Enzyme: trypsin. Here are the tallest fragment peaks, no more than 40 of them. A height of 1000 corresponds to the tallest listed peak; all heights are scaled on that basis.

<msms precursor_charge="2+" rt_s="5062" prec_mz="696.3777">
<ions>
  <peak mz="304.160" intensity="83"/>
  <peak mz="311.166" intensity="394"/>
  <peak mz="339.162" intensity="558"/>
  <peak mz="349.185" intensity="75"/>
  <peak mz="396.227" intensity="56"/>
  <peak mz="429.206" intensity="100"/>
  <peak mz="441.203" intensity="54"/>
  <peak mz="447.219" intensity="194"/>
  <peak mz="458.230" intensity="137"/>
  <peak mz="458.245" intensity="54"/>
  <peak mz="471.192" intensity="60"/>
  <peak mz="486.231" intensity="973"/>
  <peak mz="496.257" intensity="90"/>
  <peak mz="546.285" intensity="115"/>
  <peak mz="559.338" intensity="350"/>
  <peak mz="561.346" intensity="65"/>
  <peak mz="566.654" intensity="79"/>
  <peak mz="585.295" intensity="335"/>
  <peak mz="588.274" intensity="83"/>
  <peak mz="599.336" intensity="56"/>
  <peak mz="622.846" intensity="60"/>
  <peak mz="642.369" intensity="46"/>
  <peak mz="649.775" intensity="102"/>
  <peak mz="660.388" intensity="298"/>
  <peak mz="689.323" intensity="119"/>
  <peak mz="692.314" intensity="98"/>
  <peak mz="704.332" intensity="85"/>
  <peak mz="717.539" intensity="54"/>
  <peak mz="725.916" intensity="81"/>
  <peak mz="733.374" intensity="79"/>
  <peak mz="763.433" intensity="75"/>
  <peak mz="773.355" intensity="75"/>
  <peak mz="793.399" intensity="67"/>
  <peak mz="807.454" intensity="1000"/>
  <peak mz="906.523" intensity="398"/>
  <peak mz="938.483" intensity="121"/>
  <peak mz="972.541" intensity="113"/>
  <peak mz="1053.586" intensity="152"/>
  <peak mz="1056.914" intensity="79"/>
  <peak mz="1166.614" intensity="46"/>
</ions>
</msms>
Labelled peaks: 559.338 is y5+; 660.388 is y6+ +T; 807.454 is y7+ +F; 906.523 is y8+ +V; 1053.586 is y9+ +F; 339.162 is b4+; 486.231 is b5+ +F; 585.295 is b6+ +V; 642.369 is y6-H2O+; 311.166 is a4+; 447.219 is int. FTPT
Putative IDs: {"(pyro)-QGGLFVFTPTITK": "good, 90%"}
Mods: cyclisation to pyroglutamate on the N-terminus; Formula: C67H102N14O18; Theoretical neutral mass: 1390.7497 Da; Precursor error: -6.3 ppm; Explained intensity: 67%; Bonds covered: 5 of 12; Precursor neutral mass: 1390.741 Da; Residues whose order the peaks leave open: Q1-L4, P9-K13